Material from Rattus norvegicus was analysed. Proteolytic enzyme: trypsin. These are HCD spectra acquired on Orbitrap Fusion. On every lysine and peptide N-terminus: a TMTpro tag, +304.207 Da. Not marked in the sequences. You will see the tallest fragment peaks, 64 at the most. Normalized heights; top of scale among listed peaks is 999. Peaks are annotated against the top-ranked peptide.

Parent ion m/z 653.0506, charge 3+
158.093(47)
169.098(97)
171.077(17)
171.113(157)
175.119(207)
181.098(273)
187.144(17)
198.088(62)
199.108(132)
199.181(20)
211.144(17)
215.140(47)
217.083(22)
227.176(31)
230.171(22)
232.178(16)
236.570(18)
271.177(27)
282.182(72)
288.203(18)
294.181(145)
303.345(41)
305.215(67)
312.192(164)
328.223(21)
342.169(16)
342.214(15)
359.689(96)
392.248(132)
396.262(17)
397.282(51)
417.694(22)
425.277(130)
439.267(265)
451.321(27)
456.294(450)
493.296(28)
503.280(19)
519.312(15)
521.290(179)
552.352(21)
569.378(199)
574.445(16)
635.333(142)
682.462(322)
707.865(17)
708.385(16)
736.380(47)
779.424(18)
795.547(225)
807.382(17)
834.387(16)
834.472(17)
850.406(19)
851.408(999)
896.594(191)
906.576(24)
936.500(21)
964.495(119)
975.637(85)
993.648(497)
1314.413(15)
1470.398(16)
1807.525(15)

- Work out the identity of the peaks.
  y1 +R = 175.12, y2 +I = 288.20, y4 +PA = 456.29, y5 +I = 569.38, y6 +L = 682.46, y7 +L = 795.55, y8 +T = 896.59, y9 +P = 993.65, b1 +S = 392.25, b2 +E = 521.29, b3 +N = 635.33, b4 +T = 736.38, b5 +D = 851.41, b6 +I = 964.50, y1-NH3 = 158.09, y2-NH3 = 271.18, y3-NH3 = 342.21, y4-NH3 = 439.27, y5-NH3 = 552.35, y9-H2O = 975.64, b2-H2O = 503.28, b5-NH3 = 834.39, a2 = 493.30, a4 = 708.39, a6 = 936.50, internal-PA = 169.10, internal-PT-CO = 171.11, internal-PT-H2O = 181.10, internal-TL-CO = 187.14, internal-PT = 199.11, internal-LL-CO = 199.18, internal-IP = 211.14, internal-TL = 215.14, internal-TD = 217.08, internal-LL = 227.18, internal-IPA = 282.18, internal-IPT-H2O = 294.18, internal-IPT = 312.19, internal-TLL = 328.22, internal-IPTL = 425.28, whole tag = 305.22

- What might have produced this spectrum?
  SENTDIPTLLIPAIR
P(correct): 0.99

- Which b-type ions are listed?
  b1, b2, b3, b4, b5 and b6.

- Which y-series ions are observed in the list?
  y1, y2, y4, y5, y6, y7, y8 and y9.

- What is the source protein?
  Heparan sulfate proteoglycan 2 (Hspg2, F1LTJ5), residues 2017 to 2031.